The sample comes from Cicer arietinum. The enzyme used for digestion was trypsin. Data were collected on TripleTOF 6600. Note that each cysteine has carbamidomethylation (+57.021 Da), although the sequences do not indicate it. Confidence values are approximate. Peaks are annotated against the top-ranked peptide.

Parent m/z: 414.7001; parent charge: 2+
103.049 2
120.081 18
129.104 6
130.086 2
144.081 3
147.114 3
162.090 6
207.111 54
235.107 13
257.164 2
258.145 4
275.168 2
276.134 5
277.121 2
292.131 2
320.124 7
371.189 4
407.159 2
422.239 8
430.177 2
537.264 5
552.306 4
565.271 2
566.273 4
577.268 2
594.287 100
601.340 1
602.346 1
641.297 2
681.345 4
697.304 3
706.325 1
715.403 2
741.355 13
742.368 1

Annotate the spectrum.
Imm-F 120.081, y1-H2O 129.104, y1-NH3 130.086, y1 147.114, a2 207.111, b2 235.107, y2-NH3 258.145, y2 275.168, int(FQ) 276.134, b3 292.131, int(FGD) 320.124, y6++ 371.189, b4 407.159, y3 422.239, y4 537.264, y5-NH3 577.268, y5 594.287, y6 741.355

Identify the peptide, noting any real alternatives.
{"SFGDFQK": "fairly confident, 90%"}

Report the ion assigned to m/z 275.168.
The ion observed at m/z 275.168 is y2. It represents the last 2 residues (QK), charge 1+.

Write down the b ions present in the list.
b2, b3 and b4.

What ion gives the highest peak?
The peak at m/z 594.287 is assigned to y5, which represents the last 5 residues (GDFQK), charge 1+.

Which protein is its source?
transketolase (LOC101511760, A0A3Q7YF59), residues 466 to 472 (not unique: other genes encoding it, 1).